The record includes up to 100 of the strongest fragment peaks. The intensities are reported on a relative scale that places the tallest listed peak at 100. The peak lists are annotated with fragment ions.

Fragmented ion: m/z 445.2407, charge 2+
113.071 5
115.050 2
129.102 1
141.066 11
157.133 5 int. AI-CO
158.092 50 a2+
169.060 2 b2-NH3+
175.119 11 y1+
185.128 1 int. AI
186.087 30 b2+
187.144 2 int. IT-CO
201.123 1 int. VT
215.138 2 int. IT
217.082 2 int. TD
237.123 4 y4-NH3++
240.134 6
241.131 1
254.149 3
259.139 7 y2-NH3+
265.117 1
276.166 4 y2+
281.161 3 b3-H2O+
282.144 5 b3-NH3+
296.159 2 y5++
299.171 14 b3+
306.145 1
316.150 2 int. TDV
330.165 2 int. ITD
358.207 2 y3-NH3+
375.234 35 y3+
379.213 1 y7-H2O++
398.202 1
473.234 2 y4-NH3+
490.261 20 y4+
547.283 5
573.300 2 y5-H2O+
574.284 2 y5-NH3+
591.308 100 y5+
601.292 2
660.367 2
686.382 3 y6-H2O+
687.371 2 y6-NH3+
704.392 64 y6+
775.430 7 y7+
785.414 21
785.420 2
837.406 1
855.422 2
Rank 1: NAITDVTR [very strong, 99%]
PTMs: none | Precursor mass error: +0.4 ppm | Explained intensity: 85% | Bonds covered: 7 of 7 | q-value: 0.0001 | Residues whose order the peaks leave open: none

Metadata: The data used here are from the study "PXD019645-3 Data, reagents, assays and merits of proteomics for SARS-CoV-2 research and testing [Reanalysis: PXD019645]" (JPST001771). Recorded for this sample: material: cells. Digestion: trypsin. Spectra were acquired on Orbitrap Fusion Lumos.